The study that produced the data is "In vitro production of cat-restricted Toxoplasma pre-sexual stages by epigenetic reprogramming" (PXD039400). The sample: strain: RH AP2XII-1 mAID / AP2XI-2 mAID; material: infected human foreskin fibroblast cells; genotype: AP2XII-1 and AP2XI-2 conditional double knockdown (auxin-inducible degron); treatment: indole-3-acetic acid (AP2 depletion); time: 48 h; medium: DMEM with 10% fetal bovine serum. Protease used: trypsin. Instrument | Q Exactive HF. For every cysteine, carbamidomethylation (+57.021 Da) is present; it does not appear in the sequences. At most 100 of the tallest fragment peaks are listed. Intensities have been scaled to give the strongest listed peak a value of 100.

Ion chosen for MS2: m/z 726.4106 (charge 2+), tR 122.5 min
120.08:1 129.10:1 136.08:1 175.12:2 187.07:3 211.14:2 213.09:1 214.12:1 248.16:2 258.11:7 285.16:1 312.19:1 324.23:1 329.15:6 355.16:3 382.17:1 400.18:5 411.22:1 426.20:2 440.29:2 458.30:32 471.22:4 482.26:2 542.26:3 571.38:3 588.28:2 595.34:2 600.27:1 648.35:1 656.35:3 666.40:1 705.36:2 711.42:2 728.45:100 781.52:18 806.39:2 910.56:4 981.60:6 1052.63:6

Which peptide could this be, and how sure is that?
* DAAAAAAEPLIPLTK: 0.99

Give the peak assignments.
458.30 (y(4)); 781.52 (y(7)); 258.11 (b(3)); 1052.63 (y(10)); 981.60 (y(9)); 329.15 (b(4)); 400.18 (b(5)); 910.56 (y(8)); 471.22 (b(6)); 187.07 (b(2)); 571.38 (y(5)); 542.26 (b(7)); 248.16 (y(2)); 211.14 (internal PL); 440.29 (y(4)-H2O); 411.22 (internal AEPL); 214.12 (internal AAA); 129.10 (y(1)-H2O); 382.17 (b(5)-H2O); 312.19 (internal PLT); 324.23 (internal PLI); 285.16 (internal AAAA)

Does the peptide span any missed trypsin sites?
No missed cleavages.

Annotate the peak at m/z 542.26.
What appears at m/z 542.26 is b(7), namely the first 7 residues (DAAAAAA), charge 1+.

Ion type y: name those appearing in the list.
y2, y4, y5, y7, y8, y9 and y10.